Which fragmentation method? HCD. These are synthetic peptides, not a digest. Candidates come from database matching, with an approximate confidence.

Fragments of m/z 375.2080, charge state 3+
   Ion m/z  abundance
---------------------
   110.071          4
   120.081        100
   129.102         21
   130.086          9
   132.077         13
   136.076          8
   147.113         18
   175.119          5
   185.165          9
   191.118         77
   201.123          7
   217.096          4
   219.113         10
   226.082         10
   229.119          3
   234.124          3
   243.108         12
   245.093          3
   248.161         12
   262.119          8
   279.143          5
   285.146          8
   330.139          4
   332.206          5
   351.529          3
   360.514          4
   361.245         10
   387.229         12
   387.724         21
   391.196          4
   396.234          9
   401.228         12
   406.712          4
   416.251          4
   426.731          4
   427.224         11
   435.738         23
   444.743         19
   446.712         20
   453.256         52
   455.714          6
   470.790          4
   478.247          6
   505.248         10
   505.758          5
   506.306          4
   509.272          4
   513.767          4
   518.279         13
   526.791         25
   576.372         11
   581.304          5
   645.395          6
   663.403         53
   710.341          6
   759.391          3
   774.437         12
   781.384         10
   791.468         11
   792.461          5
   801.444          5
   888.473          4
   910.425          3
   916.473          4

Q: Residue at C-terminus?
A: It is lysine (K).

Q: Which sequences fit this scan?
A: AFNQSSKLTK (99%)

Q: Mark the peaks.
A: 147.113 is y1, 248.161 is y2, 361.245 is y3, 576.372 is y5, 663.403 is y6, 332.206 is y6^2, 791.468 is y7, 396.234 is y7^2, 453.256 is y8^2, 526.791 is y9^2, 351.529 is y9^3, 219.113 is b2, 129.102 is y1-H2O, 130.086 is y1-NH3, 645.395 is y6-H2O, 774.437 is y7-NH3, 387.229 is y7-H2O^2, 387.724 is y7-NH3^2, 888.473 is y8-NH3, 444.743 is y8-NH3^2, 518.279 is y9-NH3^2, 191.118 is a2, 234.124 is FN-CO internal, 243.108 is NQ internal, 262.119 is FN internal, 330.139 is NQS internal, 416.251 is SSKL internal, 120.081 is imm. F